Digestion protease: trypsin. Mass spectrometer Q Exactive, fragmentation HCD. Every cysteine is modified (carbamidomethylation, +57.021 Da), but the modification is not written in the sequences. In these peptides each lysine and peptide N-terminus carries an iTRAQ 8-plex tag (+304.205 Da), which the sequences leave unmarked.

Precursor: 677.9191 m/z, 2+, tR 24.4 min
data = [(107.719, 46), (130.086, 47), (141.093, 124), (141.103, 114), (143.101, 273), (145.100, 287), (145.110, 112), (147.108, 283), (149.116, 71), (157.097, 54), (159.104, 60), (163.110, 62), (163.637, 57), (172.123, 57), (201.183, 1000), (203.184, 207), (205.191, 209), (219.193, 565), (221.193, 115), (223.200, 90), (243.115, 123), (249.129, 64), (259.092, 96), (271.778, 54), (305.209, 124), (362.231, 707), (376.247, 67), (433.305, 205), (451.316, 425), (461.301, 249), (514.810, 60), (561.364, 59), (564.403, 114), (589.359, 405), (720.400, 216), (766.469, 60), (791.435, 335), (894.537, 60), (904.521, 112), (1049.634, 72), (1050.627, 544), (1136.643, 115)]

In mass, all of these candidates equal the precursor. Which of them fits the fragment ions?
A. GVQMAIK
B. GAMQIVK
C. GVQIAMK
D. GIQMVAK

The answer is A. Matches among the b and y ions: 10 for A, 3 for B, 7 for C and 3 for D.

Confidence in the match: 98%
Assigned peaks: 362.23 b1; 451.32 y1; 589.36 b3; 791.44 b5; 461.30 b2; 720.40 b4; 433.31 a2; 564.40 y2; 904.52 b6; 766.47 y4; 894.54 y5; 561.36 a3